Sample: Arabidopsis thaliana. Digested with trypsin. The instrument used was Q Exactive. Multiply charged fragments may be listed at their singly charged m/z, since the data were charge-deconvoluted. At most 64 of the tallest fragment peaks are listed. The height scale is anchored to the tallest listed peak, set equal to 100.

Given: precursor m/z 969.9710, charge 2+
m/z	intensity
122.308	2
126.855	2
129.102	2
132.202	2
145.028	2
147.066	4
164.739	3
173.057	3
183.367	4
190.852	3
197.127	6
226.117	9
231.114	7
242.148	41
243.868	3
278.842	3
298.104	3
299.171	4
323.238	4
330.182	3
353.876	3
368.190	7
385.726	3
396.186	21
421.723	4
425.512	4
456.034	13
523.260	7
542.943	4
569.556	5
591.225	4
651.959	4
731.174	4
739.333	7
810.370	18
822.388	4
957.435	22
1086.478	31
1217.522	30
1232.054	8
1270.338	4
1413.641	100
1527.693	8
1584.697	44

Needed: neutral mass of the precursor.
M = (m/z − 1.00728) × 2 = 1937.927 Da.

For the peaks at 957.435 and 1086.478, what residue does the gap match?
They sit 129.043 apart, and that matches glutamate (E) (residue mass 129.043).

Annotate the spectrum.
internal PV = 197.127, internal VM = 231.114, b3 = 242.148, internal GNPV = 368.190, y4 = 523.260, y6 = 739.333, y7 = 810.370, y8 = 957.435, y9 = 1086.478, y10 = 1217.522, y12 = 1413.641, y13 = 1527.693, y14 = 1584.697

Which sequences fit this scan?
GIAIGNPVMEFATDFNSR [99%]

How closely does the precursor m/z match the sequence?
Theoretical m/z 969.9725; mass error -1.6 ppm.

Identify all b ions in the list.
b3.